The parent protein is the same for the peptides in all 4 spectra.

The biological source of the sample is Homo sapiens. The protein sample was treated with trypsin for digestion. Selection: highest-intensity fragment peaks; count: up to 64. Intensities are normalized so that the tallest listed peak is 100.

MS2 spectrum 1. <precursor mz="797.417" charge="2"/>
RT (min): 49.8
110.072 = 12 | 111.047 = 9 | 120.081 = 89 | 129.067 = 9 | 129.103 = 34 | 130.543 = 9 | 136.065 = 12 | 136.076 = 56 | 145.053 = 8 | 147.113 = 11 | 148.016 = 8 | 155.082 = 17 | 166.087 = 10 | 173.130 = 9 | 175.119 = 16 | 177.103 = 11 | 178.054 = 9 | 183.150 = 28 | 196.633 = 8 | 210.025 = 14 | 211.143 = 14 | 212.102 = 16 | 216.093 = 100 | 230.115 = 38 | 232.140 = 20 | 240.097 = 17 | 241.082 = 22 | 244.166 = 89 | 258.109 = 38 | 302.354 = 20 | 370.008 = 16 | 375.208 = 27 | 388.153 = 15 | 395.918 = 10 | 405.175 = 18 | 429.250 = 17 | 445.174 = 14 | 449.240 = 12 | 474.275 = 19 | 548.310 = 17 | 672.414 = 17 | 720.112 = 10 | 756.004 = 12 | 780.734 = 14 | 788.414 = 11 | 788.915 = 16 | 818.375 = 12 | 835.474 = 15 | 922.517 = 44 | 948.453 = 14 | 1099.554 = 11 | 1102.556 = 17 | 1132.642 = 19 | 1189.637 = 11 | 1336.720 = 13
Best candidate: QEFGPISYVVVMPK
Certainty: 99%
Fragment annotation:
244.17: y(2)
120.08: F immonium
136.08: Y immonium
922.52: y(8)
230.12: a(2)
258.11: b(2)
129.10: y(1)-H2O
183.15: internal-PI-CO
375.21: y(3)
241.08: b(2)-NH3
1132.64: y(10)
474.28: y(4)
405.18: b(3)
240.10: b(2)-H2O
672.41: y(6)
1102.56: b(10)-H2O
155.08: internal-GP
788.92: parent-NH3++
388.15: b(3)-NH3
835.47: y(7)
211.14: internal-PI
445.17: b(4)-NH3
1336.72: y(12)
449.24: internal-SYVV
788.41: parent-H2O++
147.11: y(1)

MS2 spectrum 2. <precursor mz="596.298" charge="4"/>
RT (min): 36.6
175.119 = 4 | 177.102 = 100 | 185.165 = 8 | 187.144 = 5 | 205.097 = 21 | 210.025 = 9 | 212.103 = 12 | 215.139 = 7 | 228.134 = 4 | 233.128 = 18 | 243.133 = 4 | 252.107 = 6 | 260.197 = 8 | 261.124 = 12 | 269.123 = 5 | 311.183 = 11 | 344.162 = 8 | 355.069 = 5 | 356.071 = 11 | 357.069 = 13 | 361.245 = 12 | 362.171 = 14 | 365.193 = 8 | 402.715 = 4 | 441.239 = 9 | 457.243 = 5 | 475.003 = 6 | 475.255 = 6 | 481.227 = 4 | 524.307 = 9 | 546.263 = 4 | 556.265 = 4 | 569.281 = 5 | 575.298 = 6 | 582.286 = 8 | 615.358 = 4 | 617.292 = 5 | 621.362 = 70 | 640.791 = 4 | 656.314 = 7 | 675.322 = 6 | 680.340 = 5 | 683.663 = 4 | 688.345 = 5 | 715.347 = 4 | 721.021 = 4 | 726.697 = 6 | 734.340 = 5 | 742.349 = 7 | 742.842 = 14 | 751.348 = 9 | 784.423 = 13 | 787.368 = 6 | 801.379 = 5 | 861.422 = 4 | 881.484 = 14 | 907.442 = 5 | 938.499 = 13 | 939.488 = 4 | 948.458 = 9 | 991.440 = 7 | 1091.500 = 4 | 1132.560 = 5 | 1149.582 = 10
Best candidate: GFLNHYQMKNPNGPYPYTLK
Certainty: 99%
Fragment annotation:
177.10: a(2)
621.36: y(5)
205.10: b(2)
233.13: internal-PY-CO
362.17: internal-PYT
742.84: b(13)-NH3++
881.48: y(7)
938.50: y(8)
784.42: y(6)
361.25: y(3)
261.12: internal-PY
212.10: internal-NP
311.18: y(5)++
1149.58: y(10)
441.24: y(7)++
524.31: y(4)
751.35: b(13)++
260.20: y(2)
365.19: internal-LNH
344.16: internal-PYT-H2O
742.35: b(13)-H2O++
215.14: internal-TL
991.44: b(8)
252.11: internal-NH
475.26: internal-PYTL
726.70: y(18)+++
575.30: y(10)++
187.14: internal-TL-CO
1132.56: y(10)-NH3
617.29: b(10)++
569.28: b(5)
269.12: internal-PNG
907.44: y(15)++
228.13: internal-LN

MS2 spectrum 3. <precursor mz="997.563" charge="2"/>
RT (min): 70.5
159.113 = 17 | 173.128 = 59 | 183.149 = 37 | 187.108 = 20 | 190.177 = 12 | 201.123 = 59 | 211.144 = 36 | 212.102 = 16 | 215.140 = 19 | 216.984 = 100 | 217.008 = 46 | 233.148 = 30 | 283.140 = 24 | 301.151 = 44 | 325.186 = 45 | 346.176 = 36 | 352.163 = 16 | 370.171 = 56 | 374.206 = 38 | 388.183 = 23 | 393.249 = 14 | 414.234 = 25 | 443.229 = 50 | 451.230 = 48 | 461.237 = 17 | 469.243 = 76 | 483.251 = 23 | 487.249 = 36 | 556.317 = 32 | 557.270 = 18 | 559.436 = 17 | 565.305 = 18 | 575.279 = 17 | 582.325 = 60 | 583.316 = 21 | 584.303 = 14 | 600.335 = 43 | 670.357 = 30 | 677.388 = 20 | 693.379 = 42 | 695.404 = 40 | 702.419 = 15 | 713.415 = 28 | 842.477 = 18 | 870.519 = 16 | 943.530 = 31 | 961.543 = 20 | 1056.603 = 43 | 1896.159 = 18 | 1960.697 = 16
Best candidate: SVNSVLLFTILNPIYSIT
Certainty: 99%
Fragment annotation:
469.24: b(5)-H2O
582.33: b(6)-H2O
173.13: internal-SI-CO
201.12: internal-SI
370.17: b(4)-H2O
325.19: internal-LNP
301.15: b(3)
600.34: b(6)
1056.60: b(10)-H2O
693.38: y(6)
695.40: b(7)-H2O
374.21: internal-PIY
183.15: internal-PI-CO
487.25: b(5)
211.14: internal-PI
943.53: b(9)-H2O
233.15: y(2)
713.42: b(7)
414.23: internal-NSVL
283.14: b(3)-H2O
388.18: b(4)
483.25: y(4)
583.32: b(6)-NH3
187.11: b(2)
961.54: b(9)
215.14: y(2)-H2O
842.48: b(8)-H2O
461.24: internal-PIYS
159.11: a(2)
212.10: internal-NP

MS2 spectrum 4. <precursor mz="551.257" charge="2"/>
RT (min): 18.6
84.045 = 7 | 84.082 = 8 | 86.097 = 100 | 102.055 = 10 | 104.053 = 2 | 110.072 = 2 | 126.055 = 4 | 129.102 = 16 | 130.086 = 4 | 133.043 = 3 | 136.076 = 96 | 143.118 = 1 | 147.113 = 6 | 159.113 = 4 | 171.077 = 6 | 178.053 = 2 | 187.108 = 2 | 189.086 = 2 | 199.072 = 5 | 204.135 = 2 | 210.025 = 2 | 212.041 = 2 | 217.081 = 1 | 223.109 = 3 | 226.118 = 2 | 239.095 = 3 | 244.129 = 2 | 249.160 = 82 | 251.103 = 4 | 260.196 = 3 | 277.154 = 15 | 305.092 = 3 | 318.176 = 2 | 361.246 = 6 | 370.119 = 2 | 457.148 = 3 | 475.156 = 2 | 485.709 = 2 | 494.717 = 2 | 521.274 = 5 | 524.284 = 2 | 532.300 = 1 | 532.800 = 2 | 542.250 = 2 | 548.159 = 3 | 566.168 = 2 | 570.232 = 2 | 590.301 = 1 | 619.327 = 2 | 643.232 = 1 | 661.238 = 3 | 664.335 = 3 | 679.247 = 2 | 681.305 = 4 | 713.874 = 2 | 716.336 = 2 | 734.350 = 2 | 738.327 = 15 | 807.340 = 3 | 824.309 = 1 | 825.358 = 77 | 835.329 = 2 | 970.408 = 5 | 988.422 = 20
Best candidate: IYSGC(cam)C(cam)TLK
Certainty: 99%
Fragment annotation:
86.10: L/I immonium
136.08: Y immonium
249.16: a(2)
825.36: y(7)
988.42: y(8)
129.10: y(1)-H2O
277.15: b(2)
738.33: y(6)
84.08: K-NH3 immonium
147.11: y(1)
361.25: y(3)
521.27: y(4)
970.41: y(8)-H2O
681.31: y(5)
251.10: internal-YS
130.09: y(1)-NH3
133.04: C(cam) immonium
807.34: y(7)-H2O
305.09: internal-SGC(cam)
223.11: internal-YS-CO
260.20: y(2)
485.71: y(8)-H2O++
542.25: parent-H2O++
494.72: y(8)++
824.31: b(7)-H2O

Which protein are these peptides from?
Heterogeneous nuclear ribonucleoprotein L (HNRNPL, P14866).

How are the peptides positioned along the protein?
QEFGPISYVVVMPK (123-136), SVNSVLLFTILNPIYSIT (190-207), IYSGCCTLK (256-264), GFLNHYQMKNPNGPYPYTLK (560-579).

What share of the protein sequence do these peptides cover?
61 of its 589 residues (10%).